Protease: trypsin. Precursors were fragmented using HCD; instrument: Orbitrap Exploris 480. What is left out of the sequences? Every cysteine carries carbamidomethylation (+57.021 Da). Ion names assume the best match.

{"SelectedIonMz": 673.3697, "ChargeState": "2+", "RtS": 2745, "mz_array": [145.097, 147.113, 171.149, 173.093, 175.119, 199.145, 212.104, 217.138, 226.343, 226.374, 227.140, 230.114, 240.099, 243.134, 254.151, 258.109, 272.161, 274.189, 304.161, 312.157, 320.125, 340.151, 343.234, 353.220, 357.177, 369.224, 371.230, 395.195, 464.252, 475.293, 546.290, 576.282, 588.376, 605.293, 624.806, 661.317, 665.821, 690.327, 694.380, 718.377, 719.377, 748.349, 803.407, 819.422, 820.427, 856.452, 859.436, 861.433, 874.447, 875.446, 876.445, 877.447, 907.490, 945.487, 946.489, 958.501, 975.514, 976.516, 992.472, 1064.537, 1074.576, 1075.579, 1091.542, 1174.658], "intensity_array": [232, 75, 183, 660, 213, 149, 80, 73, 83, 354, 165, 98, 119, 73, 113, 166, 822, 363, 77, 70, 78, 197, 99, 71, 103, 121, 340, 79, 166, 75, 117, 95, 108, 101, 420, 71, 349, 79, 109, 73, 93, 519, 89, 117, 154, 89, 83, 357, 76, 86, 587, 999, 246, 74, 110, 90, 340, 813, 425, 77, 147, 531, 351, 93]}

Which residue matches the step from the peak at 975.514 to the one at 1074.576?
The gap is 99.062, which matches valine (V), residue mass 99.068.

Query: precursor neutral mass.
First m/z − 1.00728, then × 2: 1344.725 Da.

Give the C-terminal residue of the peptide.
R, that is, arginine.

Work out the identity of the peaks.
b3+ 272.161 | b2+ 173.093 | y8+ 876.445 | y2+ 274.189 | y9+ 975.514 | b4+ 371.230 | a2+ 145.097 | y1+ 175.119 | y10+ 1074.576 | y7+ 819.422 | b3-H2O+ 254.151 | y5+ 605.293 | a4+ 343.234 | y6+ 718.377 | b4-H2O+ 353.220

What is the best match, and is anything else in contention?
TAVVVGTITDDVR
Match probability: 99%
Could also be: nothing close

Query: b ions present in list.
b2, b3 and b4.

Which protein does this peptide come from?
Large ribosomal subunit protein eL18 (RPL18, Q07020), residues 79 to 91.

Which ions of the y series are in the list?
y1, y2, y5, y6, y7, y8, y9 and y10.

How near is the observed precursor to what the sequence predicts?
The theoretical value, m/z 673.3697, yields a relative error of 0.0 ppm.